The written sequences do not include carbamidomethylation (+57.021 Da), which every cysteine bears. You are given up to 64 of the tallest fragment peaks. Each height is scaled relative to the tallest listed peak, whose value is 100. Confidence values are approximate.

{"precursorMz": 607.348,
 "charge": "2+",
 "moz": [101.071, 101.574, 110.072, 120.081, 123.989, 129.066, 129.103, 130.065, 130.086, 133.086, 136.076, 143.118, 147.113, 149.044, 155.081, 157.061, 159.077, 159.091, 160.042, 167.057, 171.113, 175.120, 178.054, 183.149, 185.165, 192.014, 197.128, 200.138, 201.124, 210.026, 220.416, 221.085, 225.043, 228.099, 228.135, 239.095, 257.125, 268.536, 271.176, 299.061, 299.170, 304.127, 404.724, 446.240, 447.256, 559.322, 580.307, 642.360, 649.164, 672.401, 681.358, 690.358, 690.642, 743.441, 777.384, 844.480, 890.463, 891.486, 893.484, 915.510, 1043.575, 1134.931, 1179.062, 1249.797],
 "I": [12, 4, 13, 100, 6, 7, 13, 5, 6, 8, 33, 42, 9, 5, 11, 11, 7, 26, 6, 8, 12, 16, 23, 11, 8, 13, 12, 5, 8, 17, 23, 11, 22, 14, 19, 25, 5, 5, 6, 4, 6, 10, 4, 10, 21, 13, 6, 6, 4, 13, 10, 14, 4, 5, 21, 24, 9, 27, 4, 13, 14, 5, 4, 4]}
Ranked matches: {"GIGAATALLAAER": "99%"}
Formula: C52H92N16O17; Explained intensity: 23%; Bonds covered: 9 of 12; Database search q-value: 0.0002; Observed mass: 1212.681 Da; Stretches of unproven order: G1-I2, A10-E12
Fragment ions: 143.118 is a2+, 844.480 is y8+, 228.135 is b3+, 175.120 is y1+, 1043.575 is y11+, 915.510 is y9+, 672.401 is y6+, 559.322 is y5+, 171.113 is b2+, 446.240 is y4+, 271.176 is a4+, 299.170 is b4+, 743.441 is y7+, 200.138 is a3+

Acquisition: The protease used was trypsin. Mass spectrometer used: Orbitrap Fusion. The peak lists were processed by MaxQuant, which moves fragments of known charge to their 1+ m/z.